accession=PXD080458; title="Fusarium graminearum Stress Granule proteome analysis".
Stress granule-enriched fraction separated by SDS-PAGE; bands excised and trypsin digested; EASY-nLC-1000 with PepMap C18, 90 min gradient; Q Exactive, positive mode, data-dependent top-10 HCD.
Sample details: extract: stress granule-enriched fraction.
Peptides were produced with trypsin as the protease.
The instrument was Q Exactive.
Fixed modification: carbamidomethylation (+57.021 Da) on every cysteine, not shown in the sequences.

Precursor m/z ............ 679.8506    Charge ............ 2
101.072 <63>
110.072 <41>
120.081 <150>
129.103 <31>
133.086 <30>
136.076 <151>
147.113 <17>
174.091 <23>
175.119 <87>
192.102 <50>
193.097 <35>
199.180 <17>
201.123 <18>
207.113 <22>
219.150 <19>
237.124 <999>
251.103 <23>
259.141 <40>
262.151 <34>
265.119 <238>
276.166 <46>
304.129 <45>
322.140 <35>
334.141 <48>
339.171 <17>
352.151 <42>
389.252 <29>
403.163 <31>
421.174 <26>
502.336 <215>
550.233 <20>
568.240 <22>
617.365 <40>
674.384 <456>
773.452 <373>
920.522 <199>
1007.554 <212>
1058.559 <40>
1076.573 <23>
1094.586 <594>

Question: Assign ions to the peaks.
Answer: {"y1": 175.119, "y2": 276.166, "y3": 389.252, "y4": 502.336, "y5": 617.365, "y6": 674.384, "y7": 773.452, "y8": 920.522, "y9": 1007.554, "y10": 1094.586, "b2": 265.119, "b3": 352.151, "y2-NH3": 259.141, "y10-H2O": 1076.573, "b3-H2O": 334.141, "b4-H2O": 421.174, "b5-H2O": 568.240, "a2": 237.124, "int(YS)": 251.103, "int(SSF-H2O)": 304.129, "int(SSF)": 322.140, "imm. F": 120.081, "imm. Y": 136.076}

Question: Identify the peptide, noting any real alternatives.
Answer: TYSSFVGDLITR
Assignment confidence: 0.99
Also possible: n/a

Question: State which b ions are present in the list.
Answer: b2 and b3.

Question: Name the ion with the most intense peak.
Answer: Assignment for m/z 237.124: a2, i.e. the first 2 residues (TY), charge 1+, minus CO.

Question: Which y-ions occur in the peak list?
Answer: y1, y2, y3, y4, y5, y6, y7, y8, y9 and y10.

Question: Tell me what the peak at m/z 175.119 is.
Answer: Identity of m/z 175.119: y1 - the last residue (R), charge 1+.